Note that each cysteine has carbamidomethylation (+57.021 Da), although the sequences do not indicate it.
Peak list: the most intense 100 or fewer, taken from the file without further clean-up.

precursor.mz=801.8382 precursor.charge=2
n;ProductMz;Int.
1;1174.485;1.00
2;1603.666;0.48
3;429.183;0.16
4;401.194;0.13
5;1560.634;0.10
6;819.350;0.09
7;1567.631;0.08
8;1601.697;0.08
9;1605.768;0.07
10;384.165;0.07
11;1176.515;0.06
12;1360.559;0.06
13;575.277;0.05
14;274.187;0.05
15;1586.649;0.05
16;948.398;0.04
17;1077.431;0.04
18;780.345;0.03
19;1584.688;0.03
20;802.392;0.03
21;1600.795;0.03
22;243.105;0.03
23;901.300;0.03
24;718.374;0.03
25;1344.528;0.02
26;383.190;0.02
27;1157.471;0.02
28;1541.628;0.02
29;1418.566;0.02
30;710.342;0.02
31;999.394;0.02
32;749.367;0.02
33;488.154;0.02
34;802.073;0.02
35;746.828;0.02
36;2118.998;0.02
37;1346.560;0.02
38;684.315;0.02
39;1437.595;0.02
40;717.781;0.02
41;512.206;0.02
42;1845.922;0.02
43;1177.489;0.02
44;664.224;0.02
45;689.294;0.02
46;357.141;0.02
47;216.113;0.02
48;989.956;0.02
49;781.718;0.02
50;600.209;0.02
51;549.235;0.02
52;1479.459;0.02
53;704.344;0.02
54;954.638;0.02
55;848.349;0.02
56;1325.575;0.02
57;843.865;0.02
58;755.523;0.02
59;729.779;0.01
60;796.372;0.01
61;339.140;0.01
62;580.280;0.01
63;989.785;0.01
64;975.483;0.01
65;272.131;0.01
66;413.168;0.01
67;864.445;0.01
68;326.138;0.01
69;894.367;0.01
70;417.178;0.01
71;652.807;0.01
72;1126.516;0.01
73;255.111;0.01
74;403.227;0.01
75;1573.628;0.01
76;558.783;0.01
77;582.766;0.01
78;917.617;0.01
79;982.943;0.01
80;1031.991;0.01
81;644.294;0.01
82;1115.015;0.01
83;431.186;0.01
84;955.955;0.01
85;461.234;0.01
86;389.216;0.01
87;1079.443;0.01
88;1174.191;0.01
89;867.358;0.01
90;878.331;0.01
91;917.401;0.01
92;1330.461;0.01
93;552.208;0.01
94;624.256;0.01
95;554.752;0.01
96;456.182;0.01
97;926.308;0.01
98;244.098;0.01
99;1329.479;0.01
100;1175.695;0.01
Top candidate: GQGWPEEEDGEDVR
Confidence: 0.99
Close rivals: -
PTMs: none
Intensity explained: 43%
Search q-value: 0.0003
Source protein: Myosin light chain kinase, smooth muscle (Mylk, Q6PDN3)
Residues: 845-858
Species: Mus musculus
Precursor neutral mass: 1601.662 Da
What each peak is:
- y10, 1174.49
- b4, 429.18
- a4, 401.19
- y7, 819.35
- y11, 1360.56
- y5, 575.28
- y2, 274.19
- y8, 948.40
- y9, 1077.43
- b3, 243.11
- y10-NH3, 1157.47
- internal PEEED, 600.21
- y3, 389.22
- b12, 1329.48

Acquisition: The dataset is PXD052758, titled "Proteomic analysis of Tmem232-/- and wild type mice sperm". The biological source of the sample is Mus musculus. Proteolysis: trypsin. Recorded on timsTOF Pro. Fragment m/z values are singly charged equivalents where a charge could be assigned, and as recorded otherwise.